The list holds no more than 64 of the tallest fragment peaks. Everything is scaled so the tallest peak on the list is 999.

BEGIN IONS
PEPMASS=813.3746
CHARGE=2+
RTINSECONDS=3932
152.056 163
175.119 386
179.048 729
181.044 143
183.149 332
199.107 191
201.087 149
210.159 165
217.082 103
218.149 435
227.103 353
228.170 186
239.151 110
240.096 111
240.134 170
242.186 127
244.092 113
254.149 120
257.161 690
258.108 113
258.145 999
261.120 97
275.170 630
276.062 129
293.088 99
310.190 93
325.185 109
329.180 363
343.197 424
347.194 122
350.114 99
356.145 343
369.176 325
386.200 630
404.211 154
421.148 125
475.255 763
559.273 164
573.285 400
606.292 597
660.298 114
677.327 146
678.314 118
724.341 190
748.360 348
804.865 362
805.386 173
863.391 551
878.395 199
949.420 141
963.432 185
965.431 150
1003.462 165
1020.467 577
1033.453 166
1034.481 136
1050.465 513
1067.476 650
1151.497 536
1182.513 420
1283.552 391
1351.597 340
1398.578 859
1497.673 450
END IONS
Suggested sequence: KVDTDGFDAAMAEQK
Estimated probability: 0.99
Modifications: none | Calculated monoisotopic mass: 1624.7403 Da | Precursor mass error: -3.5 ppm | Protein match: Alanine--tRNA ligase (alaS, Q5LRU1) | Residues: 411-425 | Protein's organism: Ruegeria pomeroyi | Measured neutral mass: 1624.735 Da
Ions assigned:
m/z 275.170: y2
m/z 404.211: y3
m/z 475.255: y4
m/z 606.292: y5
m/z 677.327: y6
m/z 748.360: y7
m/z 863.391: y8
m/z 1067.476: y10
m/z 1182.513: y11
m/z 1283.552: y12
m/z 1398.578: y13
m/z 1497.673: y14
m/z 228.170: b2
m/z 343.197: b3
m/z 559.273: b5
m/z 878.395: b8
m/z 949.420: b9
m/z 1020.467: b10
m/z 1151.497: b11
m/z 1351.597: b13
m/z 257.161: y2-H2O
m/z 258.145: y2-NH3
m/z 386.200: y3-H2O
m/z 660.298: y6-NH3
m/z 1050.465: y10-NH3
m/z 210.159: b2-H2O
m/z 325.185: b3-H2O
m/z 804.865: precursor-NH3++
m/z 201.087: int(AE)
m/z 217.082: int(DT)
m/z 240.096: int(EQ-H2O)
m/z 258.108: int(EQ)

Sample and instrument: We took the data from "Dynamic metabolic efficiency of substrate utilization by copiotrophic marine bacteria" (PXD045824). Species listed for the study: Alteromonas macleodii and Ruegeria pomeroyi DSS-3. Experimental condition: strain: DSS-3; material: cells; medium: acetate. Proteins were digested with trypsin. Instrument = Orbitrap Fusion.